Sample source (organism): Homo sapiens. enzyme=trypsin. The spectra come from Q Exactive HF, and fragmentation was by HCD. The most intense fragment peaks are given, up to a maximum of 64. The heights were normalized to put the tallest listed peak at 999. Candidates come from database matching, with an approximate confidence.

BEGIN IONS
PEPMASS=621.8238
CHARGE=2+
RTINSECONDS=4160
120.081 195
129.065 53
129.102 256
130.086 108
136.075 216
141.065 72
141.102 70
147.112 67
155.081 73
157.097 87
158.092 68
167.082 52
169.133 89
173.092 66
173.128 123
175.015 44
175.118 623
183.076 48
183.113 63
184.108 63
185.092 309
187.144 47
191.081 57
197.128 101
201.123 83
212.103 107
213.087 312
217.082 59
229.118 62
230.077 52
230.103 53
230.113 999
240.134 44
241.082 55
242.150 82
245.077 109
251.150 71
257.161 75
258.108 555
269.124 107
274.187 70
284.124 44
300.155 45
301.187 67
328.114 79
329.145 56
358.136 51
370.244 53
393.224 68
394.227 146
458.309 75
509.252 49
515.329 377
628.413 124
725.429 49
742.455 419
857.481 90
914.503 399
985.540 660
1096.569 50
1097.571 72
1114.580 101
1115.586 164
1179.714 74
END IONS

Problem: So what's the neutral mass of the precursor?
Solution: A neutral mass of 1241.633 Da follows from (m/z − 1.00728) × 2.

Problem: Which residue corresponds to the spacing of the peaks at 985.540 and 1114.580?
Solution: Measured gap 129.040 versus residue mass 129.043: a match to glutamate (E).

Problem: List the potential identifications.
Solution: [Carbamidomethyl]-AEAGDNLGALVR - 85%

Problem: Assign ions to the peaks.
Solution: 129.065 b1 | 158.092 y1-NH3 | 175.118 y1 | 230.077 internal DN | 230.113 a2 | 242.150 internal LGA | 257.161 y2-NH3 | 258.108 b2 | 274.187 y2 | 329.145 b3 | 358.136 internal AGDN | 370.244 y3-NH3 | 458.309 y4 | 515.329 y5 | 628.413 y6 | 725.429 y7-NH3 | 742.455 y7 | 857.481 y8 | 914.503 y9 | 985.540 y10 | 1096.569 y11-H2O | 1114.580 y11

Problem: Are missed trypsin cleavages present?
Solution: No site was missed.

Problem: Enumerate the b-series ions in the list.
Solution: b1, b2 and b3.

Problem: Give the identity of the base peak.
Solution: The peak at m/z 230.113 is a2: the first 2 residues (AE), charge 1+, minus CO.